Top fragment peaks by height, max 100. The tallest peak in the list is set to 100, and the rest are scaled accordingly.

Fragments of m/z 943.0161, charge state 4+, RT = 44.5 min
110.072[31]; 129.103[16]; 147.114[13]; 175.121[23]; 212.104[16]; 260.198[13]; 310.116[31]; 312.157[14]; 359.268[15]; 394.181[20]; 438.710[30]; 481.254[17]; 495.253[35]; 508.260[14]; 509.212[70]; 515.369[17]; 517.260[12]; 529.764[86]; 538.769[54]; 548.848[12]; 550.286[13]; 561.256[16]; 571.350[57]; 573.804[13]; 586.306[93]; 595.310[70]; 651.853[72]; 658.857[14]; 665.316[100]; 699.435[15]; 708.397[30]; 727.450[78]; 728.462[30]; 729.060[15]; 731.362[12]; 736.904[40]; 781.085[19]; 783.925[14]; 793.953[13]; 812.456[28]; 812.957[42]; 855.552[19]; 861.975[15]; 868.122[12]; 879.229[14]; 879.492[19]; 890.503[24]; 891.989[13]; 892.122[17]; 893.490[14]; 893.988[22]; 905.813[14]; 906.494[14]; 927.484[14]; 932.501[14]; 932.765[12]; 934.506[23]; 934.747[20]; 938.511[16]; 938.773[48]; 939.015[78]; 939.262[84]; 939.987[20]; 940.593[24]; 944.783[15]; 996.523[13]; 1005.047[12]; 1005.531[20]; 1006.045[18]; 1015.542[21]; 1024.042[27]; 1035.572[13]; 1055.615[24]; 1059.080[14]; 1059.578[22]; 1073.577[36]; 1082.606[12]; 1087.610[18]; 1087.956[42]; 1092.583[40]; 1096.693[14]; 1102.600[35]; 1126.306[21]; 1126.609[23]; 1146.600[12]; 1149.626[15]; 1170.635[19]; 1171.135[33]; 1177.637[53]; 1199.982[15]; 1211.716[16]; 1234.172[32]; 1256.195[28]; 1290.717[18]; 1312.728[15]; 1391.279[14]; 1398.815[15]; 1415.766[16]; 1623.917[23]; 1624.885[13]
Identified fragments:
- imm. H, 110.07
- y1-H2O, 129.10
- y1, 147.11
- internal-PN, 212.10
- y2, 260.20
- internal-GHD, 310.12
- internal-PDV, 312.16
- y3, 359.27
- b8^2+, 438.71
- b9^2+, 495.25
- b10-H2O^2+, 529.76
- b10^2+, 538.77
- b5, 550.29
- y5, 571.35
- b11-H2O^2+, 586.31
- b11^2+, 595.31
- b12^2+, 651.85
- b6, 665.32
- y6, 699.44
- b13^2+, 708.40
- b14^2+, 736.90
- y14^2+, 812.46
- y14^2+ 13C, 812.96
- b16^2+, 861.98
- b18-NH3^2+, 932.50
- p-H2O^4+, 938.51
- p-NH3^4+, 938.77
- y8, 940.59
- b19-NH3^2+, 996.52
- b19^2+, 1005.05
- y18-NH3^2+, 1015.54
- y18^2+, 1024.04
- y28^3+, 1035.57
- y9, 1055.62
- b20^2+, 1073.58
- y19^2+, 1092.58
- b32^3+, 1170.64
- y21^2+, 1177.64
- y22^2+, 1234.17
- y23^2+, 1290.72
- b13, 1415.77
- y14, 1623.92
Proposed sequence: RAQGHDPNLSLLLGIHSAQHPETQLDLQKPDVIK
ID confidence: 0.99
Modified residues: none
Elemental formula: C165H270N50O51
Explained intensity: 52%
Cleavages seen: 20 of 33
Precursor neutral mass: 3768.035 Da
Order not fixed by the main ion series: R1-H5, P7-N8, S17-Q19, P21-L25, L27-Q28, P30-D31

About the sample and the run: The sample originates from Homo sapiens. Peptide fragmentation: HCD.